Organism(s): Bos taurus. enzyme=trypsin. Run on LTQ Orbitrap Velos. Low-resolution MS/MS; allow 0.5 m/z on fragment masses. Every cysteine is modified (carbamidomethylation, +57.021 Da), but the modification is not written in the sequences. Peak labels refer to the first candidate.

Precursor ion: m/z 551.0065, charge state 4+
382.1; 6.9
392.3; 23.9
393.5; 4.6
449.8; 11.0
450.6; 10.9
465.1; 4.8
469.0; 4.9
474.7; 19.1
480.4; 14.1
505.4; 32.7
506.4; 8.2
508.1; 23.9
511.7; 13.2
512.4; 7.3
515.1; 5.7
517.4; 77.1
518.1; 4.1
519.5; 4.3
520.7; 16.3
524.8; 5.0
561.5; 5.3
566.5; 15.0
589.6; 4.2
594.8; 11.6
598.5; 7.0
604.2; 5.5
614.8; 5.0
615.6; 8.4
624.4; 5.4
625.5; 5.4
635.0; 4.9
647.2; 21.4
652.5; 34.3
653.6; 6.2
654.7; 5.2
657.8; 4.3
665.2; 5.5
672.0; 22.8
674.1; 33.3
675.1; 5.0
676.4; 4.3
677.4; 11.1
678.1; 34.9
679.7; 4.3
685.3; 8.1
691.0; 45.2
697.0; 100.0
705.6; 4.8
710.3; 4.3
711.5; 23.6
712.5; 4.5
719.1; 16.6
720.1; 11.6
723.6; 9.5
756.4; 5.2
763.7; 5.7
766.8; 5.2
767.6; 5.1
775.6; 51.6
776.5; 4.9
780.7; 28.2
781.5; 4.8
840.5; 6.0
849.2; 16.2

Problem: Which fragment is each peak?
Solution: 763.7: y6 | 775.6: y12 2+ | 517.4: y12 3+ | 849.2: y13 2+ +M[+15.9949] | 691.0: y16 3+ +LFL | 392.3: b3 +MLF | 505.4: b4 +L | 652.5: b5 +M[+15.9949] | 393.5: b3 iso1 | 506.4: b4 iso1 | 653.6: b5 iso1

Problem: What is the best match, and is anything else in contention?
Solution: MLFLM[+15.9949]MCHPNFDKMLEK
Estimated confidence: 85%
Competing matches: MLFLMM[+15.9949]CHPNFDKMLEK (prob. 5%)
These differ only in where the modification sits.

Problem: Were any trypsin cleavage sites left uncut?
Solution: The sequence shows 1: after K13.

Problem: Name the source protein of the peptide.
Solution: TOG array regulator of axonemal microtubules 1 (TOGARAM1, A0A3Q1LQ44), residues 1499 to 1515.

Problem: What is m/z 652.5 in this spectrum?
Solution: m/z 652.5, ion b5, the first 5 residues (MLFLM), charge 1+.

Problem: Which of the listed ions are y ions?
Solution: y6, y12, y13 and y16.